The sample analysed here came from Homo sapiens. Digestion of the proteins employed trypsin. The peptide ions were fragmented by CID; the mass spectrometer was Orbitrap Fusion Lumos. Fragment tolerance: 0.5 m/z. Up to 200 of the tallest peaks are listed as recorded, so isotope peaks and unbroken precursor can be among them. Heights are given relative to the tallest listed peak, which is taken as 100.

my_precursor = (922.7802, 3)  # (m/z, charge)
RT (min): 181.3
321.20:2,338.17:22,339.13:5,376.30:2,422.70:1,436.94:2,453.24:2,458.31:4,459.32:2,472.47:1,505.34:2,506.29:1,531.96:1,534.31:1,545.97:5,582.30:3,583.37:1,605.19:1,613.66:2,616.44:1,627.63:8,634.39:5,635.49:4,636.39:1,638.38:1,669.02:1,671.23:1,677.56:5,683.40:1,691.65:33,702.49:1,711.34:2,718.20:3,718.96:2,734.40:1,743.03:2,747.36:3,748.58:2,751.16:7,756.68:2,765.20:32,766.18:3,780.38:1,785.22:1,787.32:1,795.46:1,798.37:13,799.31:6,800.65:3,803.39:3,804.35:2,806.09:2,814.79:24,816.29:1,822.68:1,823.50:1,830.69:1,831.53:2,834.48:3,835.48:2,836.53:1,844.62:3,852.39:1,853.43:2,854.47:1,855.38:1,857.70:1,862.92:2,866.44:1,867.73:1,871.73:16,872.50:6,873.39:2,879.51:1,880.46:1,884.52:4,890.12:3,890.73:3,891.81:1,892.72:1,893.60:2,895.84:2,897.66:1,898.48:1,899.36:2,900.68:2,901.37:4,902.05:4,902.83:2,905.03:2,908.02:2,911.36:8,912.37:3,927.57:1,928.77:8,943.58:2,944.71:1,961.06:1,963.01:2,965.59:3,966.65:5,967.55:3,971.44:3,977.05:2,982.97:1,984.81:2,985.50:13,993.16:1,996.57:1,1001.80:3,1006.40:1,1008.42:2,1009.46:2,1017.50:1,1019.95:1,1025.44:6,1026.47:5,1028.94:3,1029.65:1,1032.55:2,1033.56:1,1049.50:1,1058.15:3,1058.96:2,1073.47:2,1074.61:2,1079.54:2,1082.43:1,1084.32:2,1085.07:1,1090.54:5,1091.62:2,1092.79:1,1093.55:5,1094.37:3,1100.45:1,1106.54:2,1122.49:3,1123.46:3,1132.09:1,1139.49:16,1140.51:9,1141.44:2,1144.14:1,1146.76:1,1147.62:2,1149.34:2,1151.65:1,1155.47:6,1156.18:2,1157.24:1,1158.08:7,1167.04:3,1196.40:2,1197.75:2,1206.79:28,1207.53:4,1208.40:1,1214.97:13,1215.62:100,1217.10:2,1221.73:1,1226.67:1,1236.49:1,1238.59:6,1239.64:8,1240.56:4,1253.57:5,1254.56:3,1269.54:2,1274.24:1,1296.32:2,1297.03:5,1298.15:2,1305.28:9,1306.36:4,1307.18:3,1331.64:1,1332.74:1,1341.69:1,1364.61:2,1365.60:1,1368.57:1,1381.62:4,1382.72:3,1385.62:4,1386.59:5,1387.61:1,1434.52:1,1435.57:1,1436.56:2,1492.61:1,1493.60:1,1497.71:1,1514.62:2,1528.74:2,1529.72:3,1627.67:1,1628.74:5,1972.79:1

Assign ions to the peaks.
y2 338.17
y4 582.30
y5 711.34
y6 798.37
y7 911.36
y8 1025.44
y9 1139.49
y10 1238.59
y11 1385.62
b2 458.31
b6 943.58
b7 1090.54
b8 1253.57
b9 1381.62
b9 2+ 691.65
b10 1528.74
b10 2+ 765.20
b11 2+ 814.79
b12 2+ 871.73
b13 2+ 928.77
b14 2+ 985.50
b18 2+ 1214.97
y2-NH3 321.20
y9-NH3 1122.49
b18-NH3 2+ 1206.79
b2 13C 459.32
y4 13C 583.37
y6 13C 799.31
b6 13C 944.71
y8 13C 1026.47
b7 13C 1091.62
y9 13C 1140.51
b8 13C 1254.56
b9 13C 1382.72
b10 13C 1529.72

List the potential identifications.
  (+229.16)-LDREEAFYQFVNNLSEEDYR 0.99

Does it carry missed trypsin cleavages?
1 left uncut: after R3.